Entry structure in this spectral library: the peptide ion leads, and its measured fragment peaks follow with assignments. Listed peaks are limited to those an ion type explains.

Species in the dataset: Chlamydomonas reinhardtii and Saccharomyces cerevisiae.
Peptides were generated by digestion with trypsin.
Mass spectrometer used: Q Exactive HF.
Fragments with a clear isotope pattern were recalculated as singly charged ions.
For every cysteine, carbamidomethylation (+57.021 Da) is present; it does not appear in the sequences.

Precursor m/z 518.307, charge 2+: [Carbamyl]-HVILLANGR
#1 72.082: 47 imm. V
#2 86.097: 100 imm. L/I
#3 87.056: 12 imm. N
#4 110.072: 30 imm. H
#5 153.077: 22 a1
#6 158.093: 7 y1-NH3
#7 175.119: 36 y1
#8 181.073: 44 b1
#9 280.140: 30 b2
#10 417.222: 11 y4
#11 530.305: 21 y5
#12 643.390: 48 y6
#13 756.473: 59 y7
#14 855.542: 21 y8
ID confidence: 0.85